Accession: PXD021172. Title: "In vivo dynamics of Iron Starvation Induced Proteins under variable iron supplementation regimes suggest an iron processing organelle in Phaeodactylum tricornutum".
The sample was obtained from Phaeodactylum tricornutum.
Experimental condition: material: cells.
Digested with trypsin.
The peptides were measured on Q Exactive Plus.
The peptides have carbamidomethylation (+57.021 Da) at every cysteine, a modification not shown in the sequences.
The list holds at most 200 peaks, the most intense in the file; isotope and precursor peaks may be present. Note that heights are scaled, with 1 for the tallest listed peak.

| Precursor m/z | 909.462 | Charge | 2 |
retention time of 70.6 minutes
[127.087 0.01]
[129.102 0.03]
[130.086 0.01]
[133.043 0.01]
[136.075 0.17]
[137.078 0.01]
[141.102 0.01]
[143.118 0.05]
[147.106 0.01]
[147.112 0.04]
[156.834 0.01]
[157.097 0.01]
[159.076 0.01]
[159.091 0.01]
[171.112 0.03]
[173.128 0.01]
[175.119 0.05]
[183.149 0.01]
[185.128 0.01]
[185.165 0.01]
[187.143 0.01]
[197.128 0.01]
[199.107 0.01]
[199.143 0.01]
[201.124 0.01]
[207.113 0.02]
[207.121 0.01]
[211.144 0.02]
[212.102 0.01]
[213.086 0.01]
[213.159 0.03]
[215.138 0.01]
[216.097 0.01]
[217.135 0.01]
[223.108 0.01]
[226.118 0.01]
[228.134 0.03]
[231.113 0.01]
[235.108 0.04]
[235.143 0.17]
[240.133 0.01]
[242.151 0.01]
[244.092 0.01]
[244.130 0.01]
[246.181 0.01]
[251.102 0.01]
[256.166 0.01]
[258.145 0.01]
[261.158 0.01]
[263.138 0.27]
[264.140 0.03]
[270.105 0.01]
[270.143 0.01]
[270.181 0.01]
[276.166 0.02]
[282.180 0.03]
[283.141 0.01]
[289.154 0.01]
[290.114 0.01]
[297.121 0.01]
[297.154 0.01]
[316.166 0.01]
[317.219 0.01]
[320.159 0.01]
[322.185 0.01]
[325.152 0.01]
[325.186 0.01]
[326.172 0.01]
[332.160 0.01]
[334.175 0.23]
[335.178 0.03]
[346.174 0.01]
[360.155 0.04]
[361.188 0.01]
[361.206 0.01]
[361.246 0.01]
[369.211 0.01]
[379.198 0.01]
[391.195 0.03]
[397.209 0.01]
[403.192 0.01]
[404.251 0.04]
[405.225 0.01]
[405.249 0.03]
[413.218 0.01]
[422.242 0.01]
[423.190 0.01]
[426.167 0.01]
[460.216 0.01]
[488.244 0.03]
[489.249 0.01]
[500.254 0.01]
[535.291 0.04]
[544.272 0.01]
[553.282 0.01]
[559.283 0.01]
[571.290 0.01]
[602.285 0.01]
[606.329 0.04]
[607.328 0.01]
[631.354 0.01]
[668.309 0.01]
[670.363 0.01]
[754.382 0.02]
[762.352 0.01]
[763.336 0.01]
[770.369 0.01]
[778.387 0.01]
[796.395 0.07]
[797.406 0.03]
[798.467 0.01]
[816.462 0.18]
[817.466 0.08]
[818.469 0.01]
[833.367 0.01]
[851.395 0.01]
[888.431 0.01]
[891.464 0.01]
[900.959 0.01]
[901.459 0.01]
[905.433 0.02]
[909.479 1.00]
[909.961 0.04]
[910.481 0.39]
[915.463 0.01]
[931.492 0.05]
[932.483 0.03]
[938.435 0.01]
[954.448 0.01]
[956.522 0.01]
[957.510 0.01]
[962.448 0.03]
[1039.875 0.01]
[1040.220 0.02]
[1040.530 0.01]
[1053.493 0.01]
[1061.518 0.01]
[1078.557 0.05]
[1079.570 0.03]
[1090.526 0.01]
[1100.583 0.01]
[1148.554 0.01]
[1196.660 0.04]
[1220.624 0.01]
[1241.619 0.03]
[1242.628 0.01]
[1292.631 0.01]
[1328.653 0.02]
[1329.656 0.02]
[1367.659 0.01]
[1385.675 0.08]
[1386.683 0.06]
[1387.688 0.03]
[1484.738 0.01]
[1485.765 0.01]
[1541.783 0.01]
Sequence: VYAVGSYFDPLAMSAVK, almost certain, 99%
Modified residues: none | Monoisotopic mass: 1816.9070 Da | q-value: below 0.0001 | From protein: Uncharacterized protein (PTTT1_LOCUS50149, A0A8J9XCI6) | Residues: 111-127 | Taxon: Phaeodactylum tricornutum | Observed mass: 1816.909 Da | Stretches of unproven order: V1-Y2, P10-L11
Explained peaks: 129.102 y1-18 | 130.086 y1-17 | 136.075 immonium Y | 137.078 immonium Y M+1 | 143.118 internal-AV-28 | 147.112 y1 | 157.097 internal-VG | 159.076 internal-SA | 171.112 internal-AV | 183.149 internal-PL-28 | 185.128 internal-LA | 207.113 internal-YA-28 | 211.144 internal-PL | 213.086 internal-DP | 223.108 internal-SY-28 | 226.118 internal-VGS-18 | 228.134 internal-AVG | 235.108 internal-YA | 235.143 a2 | 240.133 internal-SAV-18 | 244.130 internal-VGS | 246.181 y2 | 251.102 internal-SY | 258.145 internal-SAV | 263.138 b2 | 264.140 b2 M+1 | 282.180 internal-PLA | 290.114 internal-AMS | 316.166 b3-18 | 317.219 y3 | 326.172 internal-DPL | 334.175 b3 | 335.178 b3 M+1 | 360.155 internal-FDP | 391.195 internal-YAVG | 397.209 internal-DPLA | 404.251 y4 | 413.218 internal-PLAM | 426.167 internal-YFD | 500.254 internal-PLAMS | 535.291 y5 | 559.283 b6-18 | 571.290 internal-PLAMSA | 606.329 y6 | 607.328 y6 M+1 | 778.387 y15(2+) | 816.462 y8 | 817.466 y8 M+1 | 818.469 y8 M+2 | 931.492 y9 | 1078.557 y10 | 1079.570 y10 M+1 | 1241.619 y11 | 1242.628 y11 M+1 | 1328.653 y12 | 1329.656 y12 M+1 | 1367.659 y13-18 | 1385.675 y13 | 1386.683 y13 M+1 | 1387.688 y13 M+2 | 1484.738 y14